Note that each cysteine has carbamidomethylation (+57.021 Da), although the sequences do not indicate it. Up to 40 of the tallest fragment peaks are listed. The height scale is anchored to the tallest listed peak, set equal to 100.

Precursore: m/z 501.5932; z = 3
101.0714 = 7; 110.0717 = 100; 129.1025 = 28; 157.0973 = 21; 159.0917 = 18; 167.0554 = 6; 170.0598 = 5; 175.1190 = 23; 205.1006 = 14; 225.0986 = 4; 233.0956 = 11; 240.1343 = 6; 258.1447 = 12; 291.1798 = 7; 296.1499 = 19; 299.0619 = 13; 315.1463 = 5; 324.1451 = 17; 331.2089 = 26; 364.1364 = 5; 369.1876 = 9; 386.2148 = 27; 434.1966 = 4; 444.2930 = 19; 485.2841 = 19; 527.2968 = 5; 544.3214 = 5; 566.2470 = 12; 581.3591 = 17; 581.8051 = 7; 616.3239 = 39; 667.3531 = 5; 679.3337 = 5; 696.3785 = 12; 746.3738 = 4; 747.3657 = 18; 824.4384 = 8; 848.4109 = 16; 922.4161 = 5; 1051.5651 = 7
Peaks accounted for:
110.0717 → imm H
129.1025 → GV-CO internal
331.2089 → y3+
175.1190 → y1+
157.0973 → GV internal
444.2930 → y4+
296.1499 → a2+
159.0917 → imm W
324.1451 → b2+
696.3785 → y6+
566.2470 → b4+
824.4384 → y7+
101.0714 → imm Q
291.1798 → y5++
1051.5651 → y9+
581.8051 → y10-NH3++
679.3337 → b5+
315.1463 → WQ internal
922.4161 → b7+
434.1966 → b3-H2O+
Assignment: HWQNLQDHIGVR (99%)
Chemical formula: C66H99N23O18
Calculated monoisotopic mass: 1501.7538 Da
Intensity explained: 60%
Cleavages seen: 9 of 11
From protein: Dynein-1-beta heavy chain, flagellar inner arm I1 complex (DHC10, Q9MBF8)
Protein's organism: Chlamydomonas reinhardtii
Precursor neutral mass: 1501.758 Da
Order not shown by the fragments: H1-W2, G10-V11

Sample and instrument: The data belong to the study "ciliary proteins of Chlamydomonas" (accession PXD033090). Organism: Chlamydomonas reinhardtii. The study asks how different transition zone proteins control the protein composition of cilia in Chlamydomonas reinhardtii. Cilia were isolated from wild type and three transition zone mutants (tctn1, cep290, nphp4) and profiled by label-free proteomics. The sample: strain: 21gr (CC-1690, mt+); genotype: wild type; material: cilia. The enzyme used for digestion was trypsin. The instrument in this experiment was Q Exactive HF; ions were fragmented by HCD.